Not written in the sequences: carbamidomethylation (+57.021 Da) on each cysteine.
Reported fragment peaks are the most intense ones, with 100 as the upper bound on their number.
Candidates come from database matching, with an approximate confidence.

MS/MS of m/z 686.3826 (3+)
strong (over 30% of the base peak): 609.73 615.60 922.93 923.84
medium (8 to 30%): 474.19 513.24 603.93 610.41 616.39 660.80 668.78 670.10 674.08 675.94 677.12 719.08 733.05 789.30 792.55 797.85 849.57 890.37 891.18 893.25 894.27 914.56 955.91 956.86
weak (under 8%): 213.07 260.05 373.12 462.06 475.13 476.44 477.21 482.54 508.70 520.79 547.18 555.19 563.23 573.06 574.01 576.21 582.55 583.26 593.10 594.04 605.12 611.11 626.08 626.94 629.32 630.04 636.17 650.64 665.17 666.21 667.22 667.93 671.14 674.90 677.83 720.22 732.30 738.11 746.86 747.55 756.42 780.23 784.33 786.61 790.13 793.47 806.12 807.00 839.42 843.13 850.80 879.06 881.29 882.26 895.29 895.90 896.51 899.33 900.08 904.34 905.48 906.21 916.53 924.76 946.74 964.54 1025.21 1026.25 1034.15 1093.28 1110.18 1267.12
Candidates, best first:
1) VIPGLLGGSADLASSNMTLLK 0.70
2) VLPGLLGGSADLASSNMTLLK 0.25
Annotation (first sequence):
m/z 260.05: y(2) +LK
m/z 373.12: y(3) +L
m/z 474.19: y(4) +T
m/z 719.08: y(6) +NM
m/z 893.25: y(8) +SS
m/z 675.94: y(13)++
m/z 733.05: y(15)++ +GG
m/z 922.93: y(19)++
m/z 213.07: b(2) +VI
m/z 593.10: b(6)
m/z 670.10: b(15)++
m/z 792.55: b(17)++ +NM
m/z 955.91: b(20)++ +TLL
m/z 660.80: b(15)-H2O++
m/z 890.37: b(19)-H2O++
m/z 789.30: y(16)++ or y(7)-NH3
m/z 475.13: y(4) iso1
m/z 720.22: y(6) iso1
m/z 894.27: y(8) iso1

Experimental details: Proteins were digested with trypsin. The peptide ions were fragmented by CID. Fragment masses are of low resolution, good to about 0.5 m/z.